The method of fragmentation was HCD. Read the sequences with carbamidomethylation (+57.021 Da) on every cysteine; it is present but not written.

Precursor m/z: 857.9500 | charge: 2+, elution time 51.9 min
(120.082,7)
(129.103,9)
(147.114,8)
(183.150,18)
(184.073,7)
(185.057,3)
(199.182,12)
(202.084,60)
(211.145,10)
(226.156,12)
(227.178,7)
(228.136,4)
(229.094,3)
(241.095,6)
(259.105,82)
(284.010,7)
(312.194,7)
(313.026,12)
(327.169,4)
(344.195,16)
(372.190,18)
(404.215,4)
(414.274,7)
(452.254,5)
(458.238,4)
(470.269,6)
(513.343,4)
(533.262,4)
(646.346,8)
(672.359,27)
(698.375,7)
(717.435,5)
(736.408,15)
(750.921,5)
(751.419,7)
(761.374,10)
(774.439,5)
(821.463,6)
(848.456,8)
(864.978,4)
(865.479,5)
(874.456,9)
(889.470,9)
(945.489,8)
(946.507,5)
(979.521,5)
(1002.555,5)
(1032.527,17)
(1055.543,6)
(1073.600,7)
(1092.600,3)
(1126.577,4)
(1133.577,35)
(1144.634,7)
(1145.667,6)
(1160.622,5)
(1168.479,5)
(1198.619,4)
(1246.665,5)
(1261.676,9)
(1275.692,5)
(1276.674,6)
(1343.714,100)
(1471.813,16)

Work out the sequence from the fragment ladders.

Neutral mass 1713.885 Da (precursor m/z 857.9500, 2+).

For the y series, read from the C-terminus and start from water plus a proton (19.018):
y1 147.114: +128.096 = K
y 404.215: +257.101 = tentatively A + W, or C(+57.02) + P, or E + Q, order unknown
y 533.262: +129.047 = E
y 646.346: +113.084 = L/I
y 761.374: +115.028 = D
y 874.456: +113.082 = L/I
y 945.489: +71.033 = A
y 1032.527: +87.038 = S
y 1133.577: +101.050 = T
y 1246.665: +113.088 = L/I
y 1343.714: +97.049 = P
From the end of the y ladder to the whole peptide (MH+): 371.18 = a gap that this step does not resolve

b series from the N-terminal end, starting value H+ (1.007):
b2 202.084: +201.077 = tentatively N + S, order unknown
b3 259.105: +57.021 = G
b4 372.190: +113.085 = L/I

Putting the steps together: <gap 201.077>GLPLTSALDLE<gap 257.101>K. This is not a full sequence. Mass does not tell L from I, so L stands for either.

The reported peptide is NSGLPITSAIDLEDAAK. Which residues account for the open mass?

201.077 Da is NS, whose residues add up to 201.075.
257.101 Da is DAA, whose residues add up to 257.101.
Total: 1713.878 Da calculated, 1713.885 Da from the precursor.

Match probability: 0.99
Peak labels: 129.103 [y(1)-H2O], 147.114 [y(1)], 183.150 [int. LP-CO], 184.073 [b(2)-H2O], 185.057 [b(2)-NH3], 202.084 [b(2)], 211.145 [int. LP], 241.095 [b(3)-H2O], 259.105 [b(3)], 312.194 [int. PIT], 344.195 [a(4)], 372.190 [b(4)], 404.215 [y(4)], 533.262 [y(5)], 646.346 [y(6)], 672.359 [y(13)(2+)], 761.374 [y(7)], 874.456 [y(8)], 945.489 [y(9)], 1032.527 [y(10)], 1133.577 [y(11)], 1246.665 [y(12)], 1343.714 [y(13)]